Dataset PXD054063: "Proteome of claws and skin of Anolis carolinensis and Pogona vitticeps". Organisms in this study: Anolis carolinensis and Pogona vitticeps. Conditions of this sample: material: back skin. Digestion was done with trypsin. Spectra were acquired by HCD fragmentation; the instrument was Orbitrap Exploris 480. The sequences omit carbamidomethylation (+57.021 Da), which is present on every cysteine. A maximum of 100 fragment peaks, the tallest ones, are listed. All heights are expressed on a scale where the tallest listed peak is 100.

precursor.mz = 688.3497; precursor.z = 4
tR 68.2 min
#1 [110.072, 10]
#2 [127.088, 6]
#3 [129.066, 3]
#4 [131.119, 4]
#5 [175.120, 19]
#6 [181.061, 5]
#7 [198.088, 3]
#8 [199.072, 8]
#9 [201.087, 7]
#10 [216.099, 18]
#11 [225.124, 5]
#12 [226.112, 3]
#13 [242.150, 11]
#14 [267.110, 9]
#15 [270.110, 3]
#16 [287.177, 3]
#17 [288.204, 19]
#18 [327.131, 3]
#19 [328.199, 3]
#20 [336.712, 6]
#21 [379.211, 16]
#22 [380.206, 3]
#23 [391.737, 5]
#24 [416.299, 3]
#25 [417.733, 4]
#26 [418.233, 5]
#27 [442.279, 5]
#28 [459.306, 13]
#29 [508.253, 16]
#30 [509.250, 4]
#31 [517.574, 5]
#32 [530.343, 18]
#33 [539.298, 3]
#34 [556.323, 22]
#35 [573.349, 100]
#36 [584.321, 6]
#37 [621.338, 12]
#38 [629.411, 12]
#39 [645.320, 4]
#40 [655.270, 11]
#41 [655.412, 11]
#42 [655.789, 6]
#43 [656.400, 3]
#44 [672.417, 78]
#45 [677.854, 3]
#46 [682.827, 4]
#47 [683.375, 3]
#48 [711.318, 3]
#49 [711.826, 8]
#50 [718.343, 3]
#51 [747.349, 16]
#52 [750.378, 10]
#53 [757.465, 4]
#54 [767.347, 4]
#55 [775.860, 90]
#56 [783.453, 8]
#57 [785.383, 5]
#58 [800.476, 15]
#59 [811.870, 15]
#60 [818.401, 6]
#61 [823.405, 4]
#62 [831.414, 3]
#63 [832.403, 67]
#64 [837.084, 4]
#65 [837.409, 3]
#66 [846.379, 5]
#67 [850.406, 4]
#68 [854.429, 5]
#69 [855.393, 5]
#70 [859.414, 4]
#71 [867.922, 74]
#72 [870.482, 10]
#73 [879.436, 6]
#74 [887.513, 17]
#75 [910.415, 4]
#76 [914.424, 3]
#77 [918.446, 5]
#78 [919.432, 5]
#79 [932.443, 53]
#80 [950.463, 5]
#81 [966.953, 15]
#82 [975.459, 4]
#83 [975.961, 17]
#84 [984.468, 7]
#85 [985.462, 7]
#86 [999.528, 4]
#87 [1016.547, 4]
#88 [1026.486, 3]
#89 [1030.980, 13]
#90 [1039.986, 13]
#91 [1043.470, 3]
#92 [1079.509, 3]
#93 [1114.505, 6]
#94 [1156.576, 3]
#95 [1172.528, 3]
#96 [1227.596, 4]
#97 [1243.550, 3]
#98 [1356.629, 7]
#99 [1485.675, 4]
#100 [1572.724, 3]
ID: IQHELEEAEERADIAESQVNK(carb)LR (high)
PTMs: carbamylation on K21 | Theoretical neutral mass: 2749.3631 Da | Bonds covered: 19 of 22 | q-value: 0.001 | Measured neutral mass: 2749.370 Da | Order not shown by the fragments: I1-Q2, E7-A8, E10-R11
Annotated peaks:
110.07	imm H
175.12	y1
198.09	int. SQ-H2O
201.09	int. EA
216.10	int. SQ
225.12	b2-NH3
242.15	b2
267.11	int. HE
287.18	y4^2
288.20	y2
328.20	y5-NH3^2
336.71	y5^2
379.21	b3
442.28	y3-NH3
459.31	y3
508.25	b4
517.57	b13^3
556.32	y4-NH3
573.35	y4
621.34	b5
672.42	y5
682.83	b11^2
718.34	b12^2
750.38	b6
767.35	b13-NH3^2
775.86	b13^2
783.45	y6-NH3
800.48	y6
823.41	b14-H2O^2
832.40	b14^2
837.08	y21^3
867.92	b15^2
870.48	y7-NH3
887.51	y7
932.44	b16^2
950.46	b8
966.95	b17-H2O^2
975.96	b17^2
999.53	y8-NH3
1016.55	y8
1030.98	b18-H2O^2
1039.99	b18^2
1079.51	b9